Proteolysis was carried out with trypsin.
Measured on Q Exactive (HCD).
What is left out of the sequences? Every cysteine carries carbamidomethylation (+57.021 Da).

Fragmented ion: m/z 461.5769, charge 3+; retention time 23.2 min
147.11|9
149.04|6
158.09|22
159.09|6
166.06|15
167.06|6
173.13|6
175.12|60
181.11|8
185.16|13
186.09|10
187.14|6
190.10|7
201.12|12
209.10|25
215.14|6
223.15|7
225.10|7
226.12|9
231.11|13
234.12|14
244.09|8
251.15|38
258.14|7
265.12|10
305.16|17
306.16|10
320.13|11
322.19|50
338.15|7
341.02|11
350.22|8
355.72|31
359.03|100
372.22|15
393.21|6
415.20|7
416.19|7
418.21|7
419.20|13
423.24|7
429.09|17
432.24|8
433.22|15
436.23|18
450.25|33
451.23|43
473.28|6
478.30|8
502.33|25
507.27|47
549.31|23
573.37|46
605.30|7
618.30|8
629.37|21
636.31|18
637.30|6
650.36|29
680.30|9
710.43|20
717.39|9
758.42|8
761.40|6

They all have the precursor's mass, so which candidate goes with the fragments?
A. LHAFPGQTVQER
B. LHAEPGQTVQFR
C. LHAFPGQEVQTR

Choice B (LHAEPGQTVQFR).

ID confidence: 99%
Fragment annotation: 175.12 is y1, 450.25 is y3, 549.31 is y4, 650.36 is y5, 251.15 is b2, 322.19 is b3, 451.23 is b4, 226.12 is b4 2+, 605.30 is b6, 158.09 is y1-NH3, 305.16 is y2-NH3, 432.24 is y3-H2O, 433.22 is b4-H2O, 223.15 is a2, 423.24 is a4, 320.13 is int HAE-H2O, 338.15 is int HAE
Probable co-eluting peptide: KTYINEEANFR/3 at m/z 462.23, with 393.21 is b3, 436.23 is y3, 507.27 is y4, 636.31 is y5